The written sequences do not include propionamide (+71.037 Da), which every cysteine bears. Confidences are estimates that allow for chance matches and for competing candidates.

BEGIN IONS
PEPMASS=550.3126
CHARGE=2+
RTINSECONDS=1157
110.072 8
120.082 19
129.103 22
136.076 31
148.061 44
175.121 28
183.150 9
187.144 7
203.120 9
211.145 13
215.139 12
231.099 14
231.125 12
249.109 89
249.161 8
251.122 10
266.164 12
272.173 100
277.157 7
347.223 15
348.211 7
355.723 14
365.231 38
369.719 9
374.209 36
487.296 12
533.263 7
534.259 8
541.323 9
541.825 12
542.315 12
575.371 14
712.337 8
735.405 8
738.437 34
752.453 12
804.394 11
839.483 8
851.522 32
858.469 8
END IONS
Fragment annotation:
H immonium 110.072
Y immonium 136.076
y1 148.061
int. PI-CO 183.150
int. IT-CO 187.144
int. PI 211.145
int. IT 215.139
y2-H2O 231.099
y2 249.109
int. IY-CO 249.161
b2 266.164
int. IY 277.157
b3-H2O 347.223
b3-NH3 348.211
b3 365.231
b6++ 369.719
int. PIY 374.209
int. PIYI 487.296
b5 575.371
y6 735.405
b6 738.437
b7 851.522
Sequence: KHVPIYITE
ID confidence: 0.99
PTMs: none
Formula: C52H82N12O14
Calculated mass: 1098.6073 Da
Matched intensity: 60%
Bond coverage: 6 of 8
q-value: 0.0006
Cleavage: one end was not made by the enzyme
Residues the ladder does not order: K1-H2, P4-I5

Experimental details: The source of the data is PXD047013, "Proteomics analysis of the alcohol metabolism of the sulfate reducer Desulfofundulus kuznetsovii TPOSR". Source organism: Desulfofundulus sp. TPOSR. The sample: strain: TPOSR (DSM 110707); genome: GCF_011393055.1; material: cells; treatment: lactate (20 mM) as electron donor; time: mid-exponential phase. Proteolysis was carried out with trypsin. Fragmentation by HCD; spectra measured on Orbitrap Exploris 480.